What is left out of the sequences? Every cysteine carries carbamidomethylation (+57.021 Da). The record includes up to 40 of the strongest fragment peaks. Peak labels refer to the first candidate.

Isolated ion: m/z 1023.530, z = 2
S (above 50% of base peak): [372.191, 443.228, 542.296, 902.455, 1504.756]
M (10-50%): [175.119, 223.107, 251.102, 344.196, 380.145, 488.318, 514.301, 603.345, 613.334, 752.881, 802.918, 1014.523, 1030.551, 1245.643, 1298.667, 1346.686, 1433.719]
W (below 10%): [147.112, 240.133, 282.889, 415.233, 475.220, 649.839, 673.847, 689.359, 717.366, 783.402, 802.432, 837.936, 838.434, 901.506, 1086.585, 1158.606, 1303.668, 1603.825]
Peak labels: y8 (902.455), b4 (443.228), b3 (372.191), b5 (542.296), y14 (1504.756), y13 (1433.719), y4 (488.318), b6 (613.334), y9 (1030.551), y12 (1346.686), y11 (1245.643), y5 (603.345), y14^2 (752.881), y1 (175.119), a5 (514.301), parent-H2O^2 (1014.523), a3 (344.196), y10 (1158.606), y13^2 (717.366), y16^2 13C (838.434), y15 (1603.825), y12^2 (673.847), a4 (415.233), y16^2 (837.936), b8-H2O (783.402)
Sequences that fit:
1. [-17.0265]-QFLAVASTSQKPSDDVLTR (confidence 99%)
PTMs: cyclisation to pyroglutamate on the N-terminus | Molecular formula: C89H144N24O31 | Intensity explained: 83% | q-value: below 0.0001 | Organism: Sparus aurata | Order not fixed by the main ion series: Q1-L3, P12-D14, V16-T18

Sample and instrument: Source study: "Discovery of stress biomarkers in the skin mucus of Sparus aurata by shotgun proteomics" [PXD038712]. The sample derives from Sparus aurata. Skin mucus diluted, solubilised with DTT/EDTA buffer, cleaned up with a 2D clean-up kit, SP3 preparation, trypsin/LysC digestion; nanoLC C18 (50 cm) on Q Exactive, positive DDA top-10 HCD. Recorded for this sample: material: skin mucus; treatment: repeated net-handling. The protease here was trypsin. Instrument: Q Exactive.